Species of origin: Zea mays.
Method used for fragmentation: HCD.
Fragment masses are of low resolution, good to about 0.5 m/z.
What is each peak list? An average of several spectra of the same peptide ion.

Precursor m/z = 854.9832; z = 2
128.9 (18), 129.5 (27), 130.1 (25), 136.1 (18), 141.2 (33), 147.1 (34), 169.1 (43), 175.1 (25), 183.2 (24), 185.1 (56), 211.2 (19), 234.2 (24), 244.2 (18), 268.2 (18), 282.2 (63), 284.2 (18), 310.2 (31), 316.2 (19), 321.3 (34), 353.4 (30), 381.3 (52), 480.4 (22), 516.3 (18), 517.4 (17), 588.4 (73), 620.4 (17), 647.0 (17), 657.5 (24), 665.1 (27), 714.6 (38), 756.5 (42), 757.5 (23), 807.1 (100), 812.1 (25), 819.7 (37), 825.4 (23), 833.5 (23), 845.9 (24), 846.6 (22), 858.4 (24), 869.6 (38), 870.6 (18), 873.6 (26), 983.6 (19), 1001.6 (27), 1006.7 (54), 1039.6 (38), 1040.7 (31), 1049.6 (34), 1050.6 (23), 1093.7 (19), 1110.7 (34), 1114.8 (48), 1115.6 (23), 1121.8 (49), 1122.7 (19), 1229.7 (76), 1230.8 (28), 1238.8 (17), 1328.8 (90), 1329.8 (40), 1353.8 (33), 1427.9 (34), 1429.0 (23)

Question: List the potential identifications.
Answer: APIVVDLQREPGLSSK
Conf.: confident, 99%

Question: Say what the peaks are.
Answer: 130.1 is y1-17, 141.2 is a2, 147.1 is y1, 169.1 is b2, 234.2 is y2, 282.2 is b3, 321.3 is y3, 353.4 is a4, 381.3 is b4, 480.4 is b5, 588.4 is y6, 665.1 is y12(2+), 714.6 is y13(2+), 819.7 is y15(2+), 845.9 is p-18(2+), 873.6 is y8, 983.6 is y9-18, 1001.6 is y9, 1093.7 is a10, 1114.8 is y10, 1115.6 is y10 iso1, 1121.8 is b10, 1122.7 is b10 iso1, 1229.7 is y11, 1230.8 is y11 iso1, 1328.8 is y12, 1329.8 is y12 iso1, 1427.9 is y13, 1429.0 is y13 iso1

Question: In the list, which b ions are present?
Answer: b2, b3, b4, b5 and b10.